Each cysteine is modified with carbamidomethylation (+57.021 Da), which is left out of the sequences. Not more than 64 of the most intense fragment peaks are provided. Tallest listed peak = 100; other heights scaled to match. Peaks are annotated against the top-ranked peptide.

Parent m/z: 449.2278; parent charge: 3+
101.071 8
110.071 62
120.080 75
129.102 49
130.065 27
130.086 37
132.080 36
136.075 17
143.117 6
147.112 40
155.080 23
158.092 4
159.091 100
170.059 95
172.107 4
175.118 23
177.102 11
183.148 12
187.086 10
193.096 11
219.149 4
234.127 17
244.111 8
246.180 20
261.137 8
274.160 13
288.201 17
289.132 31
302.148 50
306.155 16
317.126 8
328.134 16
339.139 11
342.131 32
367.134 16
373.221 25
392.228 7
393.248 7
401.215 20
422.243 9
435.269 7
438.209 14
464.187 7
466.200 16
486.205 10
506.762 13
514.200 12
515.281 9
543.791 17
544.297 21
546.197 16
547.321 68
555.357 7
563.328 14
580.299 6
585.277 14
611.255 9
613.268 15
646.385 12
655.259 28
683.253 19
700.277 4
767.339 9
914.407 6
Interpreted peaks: 110.071 [immonium H], 120.080 [immonium F], 129.102 [y1-H2O], 130.086 [y1-NH3], 147.112 [y1], 159.091 [immonium W], 246.180 [y2], 302.148 [PGF internal], 306.155 [a2], 367.134 [GGDH internal], 392.228 [y7^2], 393.248 [y3], 401.215 [VPGF internal], 506.762 [y10^2], 547.321 [y5], 580.299 [y11^2], 646.385 [y6], 700.277 [b6]
ID: WFGGDHVPGFVK
Certainty: very high
Competing matches: n/a
Mods: none; Mass error: +0.0 ppm; Matched intensity: 45%; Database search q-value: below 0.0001; Taxon: Phaeodactylum tricornutum; Measured neutral mass: 1344.662 Da; Order not shown by the fragments: G3-D5, P8-G9

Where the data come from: Organism: Phaeodactylum tricornutum. Peptides were generated by digestion with trypsin. Note that the instrument was Q Exactive Plus.